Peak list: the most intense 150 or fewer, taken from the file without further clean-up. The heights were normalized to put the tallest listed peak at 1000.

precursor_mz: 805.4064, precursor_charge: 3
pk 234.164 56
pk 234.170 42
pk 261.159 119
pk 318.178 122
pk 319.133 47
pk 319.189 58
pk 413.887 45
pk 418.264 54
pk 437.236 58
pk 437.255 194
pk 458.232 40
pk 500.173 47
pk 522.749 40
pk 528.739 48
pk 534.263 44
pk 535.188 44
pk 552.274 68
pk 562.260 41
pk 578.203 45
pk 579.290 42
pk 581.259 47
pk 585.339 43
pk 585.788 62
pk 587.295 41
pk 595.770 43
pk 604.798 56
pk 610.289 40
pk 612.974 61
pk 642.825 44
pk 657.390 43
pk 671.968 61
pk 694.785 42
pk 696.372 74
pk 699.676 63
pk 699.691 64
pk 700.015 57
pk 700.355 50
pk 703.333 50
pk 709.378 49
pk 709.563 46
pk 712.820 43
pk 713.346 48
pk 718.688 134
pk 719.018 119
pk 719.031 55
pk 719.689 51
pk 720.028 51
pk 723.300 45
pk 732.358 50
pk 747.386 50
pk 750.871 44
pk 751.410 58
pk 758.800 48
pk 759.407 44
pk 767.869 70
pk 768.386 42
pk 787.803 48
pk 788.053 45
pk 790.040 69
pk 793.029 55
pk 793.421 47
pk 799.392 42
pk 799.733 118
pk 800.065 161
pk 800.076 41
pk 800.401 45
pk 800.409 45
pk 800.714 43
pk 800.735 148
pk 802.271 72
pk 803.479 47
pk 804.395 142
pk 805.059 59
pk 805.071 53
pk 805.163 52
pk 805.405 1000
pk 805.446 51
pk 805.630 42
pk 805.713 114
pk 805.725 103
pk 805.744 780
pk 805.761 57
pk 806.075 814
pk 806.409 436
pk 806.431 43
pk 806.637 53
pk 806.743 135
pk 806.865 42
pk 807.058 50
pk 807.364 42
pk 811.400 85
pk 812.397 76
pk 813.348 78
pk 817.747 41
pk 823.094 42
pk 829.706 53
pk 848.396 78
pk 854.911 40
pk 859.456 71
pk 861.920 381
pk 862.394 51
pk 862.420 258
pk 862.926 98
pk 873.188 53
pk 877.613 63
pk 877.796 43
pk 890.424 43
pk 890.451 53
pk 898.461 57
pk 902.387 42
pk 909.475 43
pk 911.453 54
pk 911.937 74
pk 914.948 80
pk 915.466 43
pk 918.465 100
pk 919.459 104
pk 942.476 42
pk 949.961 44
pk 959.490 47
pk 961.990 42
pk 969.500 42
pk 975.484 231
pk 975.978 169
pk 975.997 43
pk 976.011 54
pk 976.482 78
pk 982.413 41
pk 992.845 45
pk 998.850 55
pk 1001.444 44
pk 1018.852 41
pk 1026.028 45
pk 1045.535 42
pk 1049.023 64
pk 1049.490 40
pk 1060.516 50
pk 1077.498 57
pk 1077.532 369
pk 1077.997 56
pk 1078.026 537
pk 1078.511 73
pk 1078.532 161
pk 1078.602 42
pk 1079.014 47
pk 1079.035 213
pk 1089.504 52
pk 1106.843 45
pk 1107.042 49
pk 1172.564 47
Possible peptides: {"FLGFNLTSGGHLTHGSHVNFSGK": "90%"}
Modifications: none; Theoretical neutral mass: 2413.1927 Da; Precursor mass error: +1.9 ppm; Matched intensity: 39%; Cleavages seen: 9 of 22; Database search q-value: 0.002; Protein's organism: Candidatus Lokiarchaeum; Precursor neutral mass: 2413.197 Da
Interpreted peaks: b2 261.159, b3 318.178, y5-H2O 534.263, y5 552.274, b5-NH3 562.260, b5 579.290, y11 2+ 585.788, y20 3+ 699.676, y20 3+ isotope 700.015, y20 3+ 2nd isotope 700.355, y21 3+ 718.688, y21 3+ isotope 719.018, y15 2+ 767.869, b7 793.421, precursor-H2O 3+ 799.392, precursor-NH3 3+ 799.733, precursor-NH3 3+ isotope 800.065, precursor-NH3 3+ 2nd isotope 800.401, precursor 3+ 805.405, y16 2+ 811.400, y17 2+ 861.920, y17 2+ isotope 862.420, y17 2+ 2nd isotope 862.926, y18-H2O 2+ 909.475, y18 2+ 918.465, b9-H2O 919.459, y19 2+ 975.484, y19 2+ isotope 975.978, y19 2+ 2nd isotope 976.482, y20 2+ 1049.023, y21 2+ 1077.532, y21 2+ isotope 1078.026, y21 2+ 2nd isotope 1078.532, y21 2+ 3rd isotope 1079.035

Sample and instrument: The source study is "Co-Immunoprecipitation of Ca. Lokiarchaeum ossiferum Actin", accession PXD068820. The sample comes from Candidatus Lokiarchaeum ossiferum. Experimental condition: material: formaldehyde-crosslinked cell lysate; treatment: IgG beads (control); extract: immunoprecipitation, on-bead digest. Proteins were subjected to digestion with trypsin. The spectra were recorded on timsTOF HT.